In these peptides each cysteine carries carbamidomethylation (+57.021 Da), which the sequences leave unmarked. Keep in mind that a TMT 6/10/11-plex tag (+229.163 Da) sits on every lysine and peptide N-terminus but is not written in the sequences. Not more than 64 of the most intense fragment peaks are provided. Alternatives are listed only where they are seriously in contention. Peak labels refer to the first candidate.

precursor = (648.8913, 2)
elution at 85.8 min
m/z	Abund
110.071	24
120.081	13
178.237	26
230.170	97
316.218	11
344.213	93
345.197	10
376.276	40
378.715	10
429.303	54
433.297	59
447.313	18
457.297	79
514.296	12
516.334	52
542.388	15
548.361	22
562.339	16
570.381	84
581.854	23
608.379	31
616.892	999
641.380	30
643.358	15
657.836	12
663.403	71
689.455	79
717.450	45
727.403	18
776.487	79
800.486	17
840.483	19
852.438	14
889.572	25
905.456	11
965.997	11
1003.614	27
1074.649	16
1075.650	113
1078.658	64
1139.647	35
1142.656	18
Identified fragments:
  120.081 imm F
  230.170 cleaved tag
  316.218 a1+
  344.213 b1+
  376.276 y1+
  429.303 a2+
  433.297 y2+
  457.297 b2+
  516.334 y3-CH4SO+
  542.388 a3+
  570.381 b3+
  616.892 parent-CH4SO++
  663.403 y4-CH4SO+
  689.455 a4+
  717.450 b4+
  727.403 y4+
  776.487 y5-CH4SO+
  800.486 b5-CH4SO+
  840.483 y5+
  889.572 y6-CH4SO+
Best candidate: NILFM[+15.9949]GK
Confidence: 99%
Modified residues: oxidation on M5; Elemental formula: C54[13C]8H103N11[15N]2O14S; Calculated mass: 1295.7677 Da; Intensity explained: 78%; Bond coverage: 6 of 6; Protein match: Serpin domain-containing protein (SERPINA4, A0ABI7Y024); Order not shown by the fragments: none

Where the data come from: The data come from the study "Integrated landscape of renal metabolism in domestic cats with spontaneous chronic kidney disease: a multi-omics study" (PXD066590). Organism of origin: Felis catus. Sample details: material: kidney medulla. The peptides result from digestion with trypsin. The experiment used Orbitrap Fusion Lumos as its mass spectrometer.